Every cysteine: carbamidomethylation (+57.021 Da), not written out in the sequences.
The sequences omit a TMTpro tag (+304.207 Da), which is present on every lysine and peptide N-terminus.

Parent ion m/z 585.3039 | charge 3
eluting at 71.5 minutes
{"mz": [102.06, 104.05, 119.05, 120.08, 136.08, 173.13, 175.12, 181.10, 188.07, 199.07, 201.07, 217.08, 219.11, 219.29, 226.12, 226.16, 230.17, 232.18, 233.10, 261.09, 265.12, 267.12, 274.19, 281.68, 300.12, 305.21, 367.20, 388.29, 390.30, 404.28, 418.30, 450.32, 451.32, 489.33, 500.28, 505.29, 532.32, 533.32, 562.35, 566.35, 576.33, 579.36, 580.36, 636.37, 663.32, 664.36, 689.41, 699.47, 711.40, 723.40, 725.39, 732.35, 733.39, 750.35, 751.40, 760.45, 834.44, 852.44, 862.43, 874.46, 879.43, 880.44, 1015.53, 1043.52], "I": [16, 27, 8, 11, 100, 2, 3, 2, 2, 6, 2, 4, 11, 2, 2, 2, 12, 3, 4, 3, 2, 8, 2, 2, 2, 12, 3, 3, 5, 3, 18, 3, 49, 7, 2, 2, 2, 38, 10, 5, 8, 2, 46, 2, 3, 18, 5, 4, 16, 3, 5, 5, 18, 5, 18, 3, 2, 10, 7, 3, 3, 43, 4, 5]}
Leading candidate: IDMSEYMEK (secure, 99%)
Mods: only the fixed ones | Elemental formula: C64[13C]14H126N12[15N]4O24S2 | Theoretical neutral mass: 1752.8923 Da | Explained intensity: 75% | Backbone bonds with an ion: 8 of 8 | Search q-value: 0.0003 | Residues the ladder does not order: none
Assignments: imm(E) at 102.06, imm(M) at 104.05, imm(Y) at 136.08, internal SE-H2O at 199.07, internal SE at 217.08, y1++ at 226.16, internal ME-CO at 233.10, internal ME at 261.09, y2-H2O++ at 281.68, whole tag at 305.21, a1 at 390.30, b1 at 418.30, y1 at 451.32, b2 at 533.32, y2-H2O at 562.35, y2 at 580.36, a3 at 636.37, b3 at 664.36, y3 at 711.40, a4 at 723.40, b4-H2O at 733.39, b4 at 751.40, a5 at 852.44, b5-H2O at 862.43, y4 at 874.46, b5 at 880.44

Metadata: The sample was sourced from Arabidopsis thaliana. Recorded for this sample: material: seedlings; medium: MS solid medium. The peptides result from digestion with trypsin. Measured on Q Exactive HF (HCD).